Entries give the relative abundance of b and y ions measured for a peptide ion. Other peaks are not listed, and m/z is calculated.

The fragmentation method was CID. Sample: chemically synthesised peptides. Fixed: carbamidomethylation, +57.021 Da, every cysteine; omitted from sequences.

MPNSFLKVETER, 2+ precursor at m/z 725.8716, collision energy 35
229.101,3 [b2]
304.162,2 [y2]
343.143,4 [b3]
381.211,1 [y6(2+)]
405.209,11 [y3]
430.175,5 [b4]
459.249,1 [b8(2+)]
511.287,3 [y8(2+)]
534.252,22 [y4]
554.803,6 [y9(2+)]
574.294,2 [b10(2+)]
577.244,7 [b5]
611.825,30 [y10(2+)]
633.320,43 [y5]
660.351,100 [y11(2+)]
690.328,21 [b6]
761.415,42 [y6]
818.423,9 [b7]
874.499,39 [y7]
917.491,9 [b8]
1021.568,19 [y8]
1046.534,11 [b9]
1108.600,21 [y9]
1147.582,2 [b10]
1222.643,13 [y10]
1276.624,9 [b11]
1319.695,3 [y11]

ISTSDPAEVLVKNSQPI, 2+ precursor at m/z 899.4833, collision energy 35
357.213,3 [y3]
389.203,1 [b4]
444.245,1 [y4]
499.306,1 [y9(2+)]
504.230,13 [b5]
558.288,4 [y5]
563.827,1 [y10(2+)]
599.346,1 [y11(2+)]
601.283,16 [b6]
647.872,10 [y12(2+)]
672.320,8 [b7]
686.383,55 [y6]
705.385,3 [y13(2+)]
721.380,4 [b14(2+)]
785.410,69 [b15(2+)]
785.452,69 [y7]
799.425,9 [y15(2+)]
801.362,14 [b8]
833.936,38 [b16(2+)]
842.941,20 [y16(2+)]
900.431,1 [b9]
997.604,19 [y9]
1013.515,14 [b10]
1112.583,21 [b11]
1126.647,9 [y10]
1197.684,3 [y11]
1240.678,6 [b12]
1294.737,45 [y12]
1354.721,4 [b13]
1409.763,3 [y13]
1441.753,8 [b14]
1496.796,1 [y14]
1569.812,100 [b15]
1597.843,1 [y15]

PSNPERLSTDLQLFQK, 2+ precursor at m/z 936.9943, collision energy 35
275.171,2 [y2]
299.135,2 [b3]
396.188,1 [b4]
422.240,13 [y3]
441.227,2 [b8(2+)]
491.751,1 [b9(2+)]
525.230,4 [b5]
535.324,13 [y4]
540.290,2 [y9(2+)]
549.265,6 [b10(2+)]
596.832,5 [y10(2+)]
605.807,3 [b11(2+)]
663.382,7 [y5]
669.836,19 [b12(2+)]
681.331,11 [b6]
726.378,12 [b13(2+)]
739.404,1 [y12(2+)]
776.466,65 [y6]
787.930,10 [y13(2+)]
794.416,13 [b7]
799.912,11 [b14(2+)]
844.952,14 [y14(2+)]
863.942,18 [b15(2+)]
881.448,10 [b8]
888.468,10 [y15(2+)]
891.493,12 [y7]
982.495,5 [b9]
992.541,5 [y8]
1079.573,13 [y9]
1097.522,100 [b10]
1192.657,7 [y10]
1210.606,22 [b11]
1338.665,40 [b12]
1348.758,5 [y11]
1451.749,46 [b13]
1477.801,1 [y12]
1574.854,6 [y13]
1598.817,43 [b14]
1688.897,1 [y14]
1726.876,7 [b15]

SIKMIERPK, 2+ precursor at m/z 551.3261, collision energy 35
201.123,2 [b2]
244.166,6 [y2]
265.158,1 [y4(2+)]
287.175,1 [b5(2+)]
321.700,1 [y5(2+)]
329.218,6 [b3]
387.221,8 [y6(2+)]
400.267,16 [y3]
429.747,4 [b7(2+)]
451.268,100 [y7(2+)]
460.259,24 [b4]
478.273,3 [b8(2+)]
507.810,6 [y8(2+)]
529.309,37 [y4]
573.343,10 [b5]
642.393,56 [y5]
702.385,10 [b6]
773.434,91 [y6]
858.487,17 [b7]
901.529,17 [y7]
955.539,2 [b8]

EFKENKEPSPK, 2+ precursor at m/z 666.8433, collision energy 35
244.166,35 [y2]
277.118,4 [b2]
279.150,2 [y5(2+)]
324.653,3 [b5(2+)]
331.198,2 [y3]
405.213,4 [b3]
428.250,76 [y4]
534.256,3 [b4]
557.293,23 [y5]
593.791,21 [b10(2+)]
602.322,100 [y10(2+)]
685.388,22 [y6]
776.394,26 [b6]
799.431,28 [y7]
905.436,48 [b7]
928.473,50 [y8]
1002.489,1 [b8]
1056.568,9 [y9]
1089.521,14 [b9]
1186.574,5 [b10]

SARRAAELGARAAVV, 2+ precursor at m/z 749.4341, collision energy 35
288.192,2 [y3]
315.178,15 [b3]
322.198,1 [y7(2+)]
428.243,2 [b8(2+)]
471.279,7 [b4]
492.273,2 [b10(2+)]
514.298,3 [y11(2+)]
515.330,9 [y5]
542.316,4 [b5]
570.323,27 [b11(2+)]
586.367,7 [y6]
592.349,29 [y12(2+)]
605.842,15 [b12(2+)]
613.353,19 [b6]
641.360,21 [b13(2+)]
643.389,9 [y7]
670.399,29 [y13(2+)]
690.895,100 [b14(2+)]
742.395,25 [b7]
756.473,57 [y8]
855.480,3 [b8]
885.515,12 [y9]
912.501,3 [b9]
956.552,13 [y10]
983.538,4 [b10]
1027.589,44 [y11]
1183.691,28 [y12]
1210.676,1 [b12]

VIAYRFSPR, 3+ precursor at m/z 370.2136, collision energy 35
175.119,1 [y1]
180.106,1 [y3(2+)]
213.160,10 [b2]
253.640,1 [y4(2+)]
272.172,1 [y2]
284.197,1 [b3]
302.184,1 [b5(2+)]
331.690,1 [y5(2+)]
359.204,1 [y3]
413.222,2 [y6(2+)]
419.235,1 [b7(2+)]
448.741,100 [y7(2+)]
505.283,9 [y8(2+)]
506.272,6 [y4]
603.361,1 [b5]
750.430,1 [b6]

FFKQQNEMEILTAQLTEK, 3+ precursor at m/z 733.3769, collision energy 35
276.152,5 [b4(2+)]
276.155,5 [y2]
295.144,1 [b2]
340.182,1 [b5(2+)]
345.195,1 [y6(2+)]
377.203,12 [y3]
423.239,4 [b3]
452.261,1 [y8(2+)]
490.287,10 [y4]
508.803,2 [y9(2+)]
527.245,5 [b8(2+)]
551.298,1 [b4]
573.324,5 [y10(2+)]
591.766,12 [b9(2+)]
618.346,16 [y5]
648.308,20 [b10(2+)]
689.383,30 [y6]
703.366,5 [y12(2+)]
704.850,100 [b11(2+)]
755.374,18 [b12(2+)]
760.387,2 [y13(2+)]
790.430,55 [y7]
793.399,6 [b6]
854.922,14 [b14(2+)]
888.446,6 [y15(2+)]
903.515,30 [y8]
911.464,27 [b15(2+)]
922.442,6 [b7]
952.493,4 [y16(2+)]
961.988,20 [b16(2+)]
1016.599,8 [y9]
1026.027,7 [y17(2+)]
1026.509,7 [b17(2+)]
1053.482,4 [b8]
1145.641,2 [y10]
1182.525,3 [b9]
1276.682,1 [y11]
1295.609,2 [b10]
1408.693,1 [b11]

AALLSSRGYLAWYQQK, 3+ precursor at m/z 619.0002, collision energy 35
202.119,1 [y3(2+)]
256.166,8 [b3]
275.171,4 [y2]
350.211,1 [b7(2+)]
369.250,10 [b4]
376.690,18 [y5(2+)]
403.230,17 [y3]
412.208,27 [y6(2+)]
456.282,4 [b5]
460.253,31 [b9(2+)]
468.751,17 [y7(2+)]
516.795,74 [b10(2+)]
543.314,13 [b6]
550.282,7 [y8(2+)]
552.314,100 [b11(2+)]
566.293,65 [y4]
578.793,7 [y9(2+)]
645.354,65 [b12(2+)]
656.844,4 [y10(2+)]
699.415,4 [b7]
700.359,16 [y11(2+)]
726.885,33 [b13(2+)]
743.875,70 [y12(2+)]
752.373,74 [y5]
756.436,5 [b8]
790.915,17 [b14(2+)]
800.418,48 [y13(2+)]
823.410,48 [y6]
854.944,33 [b15(2+)]
856.960,41 [y14(2+)]
892.478,2 [y15(2+)]
919.500,23 [b9]
936.494,13 [y7]
1032.584,18 [b10]
1099.557,1 [y8]
1103.621,22 [b11]
1156.579,1 [y9]
1289.700,2 [b12]
1452.763,1 [b13]